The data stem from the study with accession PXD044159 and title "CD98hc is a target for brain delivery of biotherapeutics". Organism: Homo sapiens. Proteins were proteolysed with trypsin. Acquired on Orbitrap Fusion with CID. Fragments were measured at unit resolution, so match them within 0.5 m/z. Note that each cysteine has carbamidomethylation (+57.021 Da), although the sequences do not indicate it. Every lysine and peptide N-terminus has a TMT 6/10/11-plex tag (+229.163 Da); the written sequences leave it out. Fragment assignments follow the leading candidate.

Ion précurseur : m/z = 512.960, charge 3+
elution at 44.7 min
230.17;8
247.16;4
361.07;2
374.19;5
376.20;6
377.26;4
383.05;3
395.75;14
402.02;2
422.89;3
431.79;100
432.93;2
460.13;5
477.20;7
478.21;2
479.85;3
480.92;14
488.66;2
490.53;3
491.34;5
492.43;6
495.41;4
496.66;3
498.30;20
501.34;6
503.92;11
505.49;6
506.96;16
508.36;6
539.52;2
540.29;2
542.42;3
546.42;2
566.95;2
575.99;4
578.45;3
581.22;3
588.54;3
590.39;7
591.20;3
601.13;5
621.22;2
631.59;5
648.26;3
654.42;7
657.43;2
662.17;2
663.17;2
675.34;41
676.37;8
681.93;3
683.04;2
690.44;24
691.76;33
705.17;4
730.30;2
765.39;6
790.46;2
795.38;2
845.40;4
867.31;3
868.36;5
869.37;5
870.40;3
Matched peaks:
361.07: b(1)
376.20: y(1)
395.75: y(5)++
431.79: b(5)++
477.20: y(2)
478.21: y(2) iso1
506.96: p-H2O+++
675.34: y(4)
676.37: y(4) iso1
790.46: y(5)
Top hit: MVMRDPTTK - confident
Modified residues: only the fixed ones
Monoisotopic mass: 1535.8570 Da
Explained intensity: 41%
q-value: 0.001
Protein match: RNA-binding protein Musashi homolog 2 (MSI2, Q96DH6)
Neutral mass: 1535.858 Da
Stretches of unproven order: V2-R4, P6-T7